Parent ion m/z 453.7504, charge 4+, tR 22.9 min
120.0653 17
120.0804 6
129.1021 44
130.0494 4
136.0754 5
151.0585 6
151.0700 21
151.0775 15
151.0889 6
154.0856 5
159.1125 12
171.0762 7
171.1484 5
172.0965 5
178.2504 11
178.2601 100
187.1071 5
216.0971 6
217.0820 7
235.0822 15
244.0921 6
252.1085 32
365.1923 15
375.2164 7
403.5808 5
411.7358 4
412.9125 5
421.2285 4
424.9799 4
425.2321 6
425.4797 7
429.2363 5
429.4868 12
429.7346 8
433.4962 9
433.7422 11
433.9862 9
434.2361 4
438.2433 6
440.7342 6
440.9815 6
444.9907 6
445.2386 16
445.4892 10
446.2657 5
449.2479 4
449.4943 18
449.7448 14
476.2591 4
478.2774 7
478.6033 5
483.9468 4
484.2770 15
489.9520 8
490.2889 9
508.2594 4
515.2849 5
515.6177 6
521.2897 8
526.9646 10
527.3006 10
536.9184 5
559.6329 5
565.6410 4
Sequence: NHLLKNM(+15.99)KKIVDQNT
Conf.: high
Elemental formula: C77H134N24O24S
Theoretical neutral mass: 1810.9724 Da
Cleavages seen: 8 of 14
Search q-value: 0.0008
Protein match: Carboxypeptidase E (CPE, P16870)
Location: 209-223
Organism: Homo sapiens
Order taken from the database: N1-H2, K5-K9, V11-D12
Interpreted peaks:
120.0653  y(1)
252.1085  b(2)
365.1923  b(3)
478.2774  b(4)
375.2164  b(9)+++
412.9125  b(10)+++
484.2770  b(12)+++
526.9646  b(13)+++
216.0971  y(2)-H2O
217.0820  y(2)-NH3
235.0822  b(2)-NH3
449.2479  p-H2O++++
449.4943  p-NH3++++
449.7448  p-NH3++++ isotope
527.3006  b(13)+++ isotope

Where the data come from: The sample under study is from Homo sapiens. Sample conditions: material: brain tumor tissue; clinical group: medulloblastoma; extract: HLA class II immunoprecipitation (Tü39 and L243). No protease was used to prepare these peptides. Which instrument and fragmentation? Orbitrap Fusion Lumos and HCD.